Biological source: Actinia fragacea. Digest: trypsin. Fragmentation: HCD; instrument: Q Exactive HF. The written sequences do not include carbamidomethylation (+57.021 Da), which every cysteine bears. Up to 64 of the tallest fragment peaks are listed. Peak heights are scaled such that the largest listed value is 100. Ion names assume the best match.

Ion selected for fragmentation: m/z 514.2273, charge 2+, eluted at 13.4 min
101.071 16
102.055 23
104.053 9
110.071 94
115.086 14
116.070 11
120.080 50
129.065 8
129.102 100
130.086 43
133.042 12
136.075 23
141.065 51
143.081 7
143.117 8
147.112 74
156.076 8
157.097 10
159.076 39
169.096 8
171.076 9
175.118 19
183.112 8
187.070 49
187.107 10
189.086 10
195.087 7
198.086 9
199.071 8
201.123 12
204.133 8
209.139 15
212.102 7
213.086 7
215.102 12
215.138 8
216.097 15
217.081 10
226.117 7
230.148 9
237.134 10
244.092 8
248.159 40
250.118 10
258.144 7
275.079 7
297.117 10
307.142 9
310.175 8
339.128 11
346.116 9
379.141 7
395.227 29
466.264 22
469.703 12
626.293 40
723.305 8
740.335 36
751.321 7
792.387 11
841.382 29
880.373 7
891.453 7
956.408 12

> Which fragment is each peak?
147.112	y1
248.159	y2
395.227	y3
466.264	y4
626.293	y5
740.335	y6
841.382	y7
956.408	y8
187.070	b2
129.102	y1-H2O
130.086	y1-NH3
230.148	y2-H2O
723.305	y6-NH3
469.703	y8-H2O^2
159.076	a2
189.086	internal-DT-CO
198.086	internal-TN-H2O
199.071	internal-DT-H2O
216.097	internal-TN
217.081	internal-DT
275.079	internal-NC
346.116	internal-NCA
379.141	internal-CAF
120.080	imm(F)
133.042	imm(C(cam))

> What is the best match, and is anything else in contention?
  ADTNCAFTK [very high]

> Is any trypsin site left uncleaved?
No, none.

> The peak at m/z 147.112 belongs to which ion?
Assignment for m/z 147.112: y1, i.e. the last residue (K), charge 1+.

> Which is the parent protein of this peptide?
Peroxiredoxin-5 (LOC116306146, A0A6P8J1R1, Actinia tenebrosa), residues 131 to 139.